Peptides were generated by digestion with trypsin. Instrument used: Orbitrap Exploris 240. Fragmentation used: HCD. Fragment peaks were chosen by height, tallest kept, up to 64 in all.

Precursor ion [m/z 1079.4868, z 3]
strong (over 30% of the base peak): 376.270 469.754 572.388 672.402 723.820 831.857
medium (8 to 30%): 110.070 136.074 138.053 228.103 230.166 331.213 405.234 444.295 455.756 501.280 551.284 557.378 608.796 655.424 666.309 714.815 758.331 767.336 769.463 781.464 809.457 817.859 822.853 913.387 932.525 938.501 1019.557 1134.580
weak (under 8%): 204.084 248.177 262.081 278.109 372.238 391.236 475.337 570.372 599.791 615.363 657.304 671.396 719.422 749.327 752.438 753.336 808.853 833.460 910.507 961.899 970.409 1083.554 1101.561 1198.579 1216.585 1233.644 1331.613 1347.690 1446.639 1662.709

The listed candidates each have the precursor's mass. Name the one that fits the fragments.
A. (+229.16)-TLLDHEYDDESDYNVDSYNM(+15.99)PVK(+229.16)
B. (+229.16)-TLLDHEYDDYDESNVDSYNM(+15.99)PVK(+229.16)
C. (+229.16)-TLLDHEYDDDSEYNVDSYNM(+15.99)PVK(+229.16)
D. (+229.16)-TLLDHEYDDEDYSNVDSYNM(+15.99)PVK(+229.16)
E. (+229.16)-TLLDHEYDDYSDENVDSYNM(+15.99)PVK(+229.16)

C = (+229.16)-TLLDHEYDDDSEYNVDSYNM(+15.99)PVK(+229.16).

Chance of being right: 0.99
Explained peaks: H immonium (110.070); Y immonium (136.074); intact tag (230.166); int(NM(+15.99)) (262.081); int(YN) (278.109); b1 (331.213); y1 (376.270); b5++ (405.234); b2 (444.295); b6++ (469.754); y2 (475.337); b7++ (551.284); b3 (557.378); y3 (572.388); y8++ (599.791); b8++ (608.796); y4-CH4SO (655.424); b9-H2O++ (657.304); b9++ (666.309); b4 (672.402); b10-H2O++ (714.815); y4 (719.422); b10++ (723.820); b11-H2O++ (758.331); b11++ (767.336); y5-CH4SO (769.463); a5 (781.464); b5 (809.457); b12-H2O++ (822.853); b12++ (831.857); y5 (833.460); a6 (910.507); b13++ (913.387); y6-CH4SO (932.525); b6 (938.501); b14-NH3++ (961.899); b14++ (970.409); y7-CH4SO (1019.557); y7 (1083.554); b7 (1101.561); y8-CH4SO (1134.580); y8 (1198.579); b8 (1216.585); y9-CH4SO (1233.644); b9 (1331.613); y10-CH4SO (1347.690); b10 (1446.639); b12 (1662.709)